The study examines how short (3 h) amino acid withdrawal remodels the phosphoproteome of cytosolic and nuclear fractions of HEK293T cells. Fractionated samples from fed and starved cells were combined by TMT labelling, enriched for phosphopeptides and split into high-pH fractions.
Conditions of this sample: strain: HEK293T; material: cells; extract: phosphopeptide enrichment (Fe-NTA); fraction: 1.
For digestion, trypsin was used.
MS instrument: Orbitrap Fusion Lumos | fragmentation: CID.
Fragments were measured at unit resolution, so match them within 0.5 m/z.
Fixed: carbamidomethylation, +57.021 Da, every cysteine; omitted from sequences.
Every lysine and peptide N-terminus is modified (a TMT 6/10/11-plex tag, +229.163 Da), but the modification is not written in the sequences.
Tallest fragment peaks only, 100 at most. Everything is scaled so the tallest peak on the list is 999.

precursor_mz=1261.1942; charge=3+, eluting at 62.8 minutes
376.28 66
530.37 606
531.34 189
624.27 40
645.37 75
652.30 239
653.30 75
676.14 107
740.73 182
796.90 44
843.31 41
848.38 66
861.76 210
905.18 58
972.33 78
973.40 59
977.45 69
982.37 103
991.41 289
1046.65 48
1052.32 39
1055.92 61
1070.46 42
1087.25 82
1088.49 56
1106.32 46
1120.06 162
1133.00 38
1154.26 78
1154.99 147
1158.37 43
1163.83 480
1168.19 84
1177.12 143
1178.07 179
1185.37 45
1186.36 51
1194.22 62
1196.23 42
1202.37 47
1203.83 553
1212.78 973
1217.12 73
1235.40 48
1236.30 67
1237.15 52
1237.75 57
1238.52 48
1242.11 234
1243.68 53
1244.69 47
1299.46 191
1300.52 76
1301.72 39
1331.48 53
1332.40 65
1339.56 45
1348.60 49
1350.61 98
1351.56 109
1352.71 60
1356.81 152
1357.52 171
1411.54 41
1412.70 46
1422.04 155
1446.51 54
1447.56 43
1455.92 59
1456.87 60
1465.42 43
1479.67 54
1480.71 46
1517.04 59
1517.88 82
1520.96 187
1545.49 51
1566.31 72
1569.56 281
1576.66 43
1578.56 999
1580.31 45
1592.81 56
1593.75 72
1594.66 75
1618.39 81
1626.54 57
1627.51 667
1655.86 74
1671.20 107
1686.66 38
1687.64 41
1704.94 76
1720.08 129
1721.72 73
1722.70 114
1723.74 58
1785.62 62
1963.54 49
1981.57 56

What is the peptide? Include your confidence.
DLGHPVEEEDELESGDQEDEDDES[Phospho]EDPGK
Reliability: 98%
Could also be: none found

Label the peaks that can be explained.
y1 = 376.28, y3 = 530.37, y4 = 645.37, y7 = 1070.46, y8 = 1185.37, b4 = 652.30, b6 = 848.38, b7 = 977.45, b10 = 1350.61, b10(2+) = 676.14, b11 = 1479.67, b11(2+) = 740.73, b12 = 1592.81, b12(2+) = 796.90, b13 = 1721.72, b13(2+) = 861.76, b14(2+) = 905.18, b16(2+) = 991.41, b19(2+) = 1177.12, b21(2+) = 1299.46, b22(2+) = 1356.81, b25(2+) = 1569.56, y6-H3PO4 = 843.31, y10-H3PO4 = 1331.48, y10-H2O = 1411.54, y11-H3PO4 = 1446.51, b19-H2O(2+) = 1168.19, b24-H3PO4(2+) = 1455.92, y3 iso1 = 531.34, b4 iso1 = 653.30, y11-H3PO4 iso1 = 1447.56, b11 iso1 = 1480.71

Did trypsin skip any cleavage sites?
Missed sites: 0.

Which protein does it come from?
General vesicular transport factor p115 (USO1, O60763), residues 929 to 957.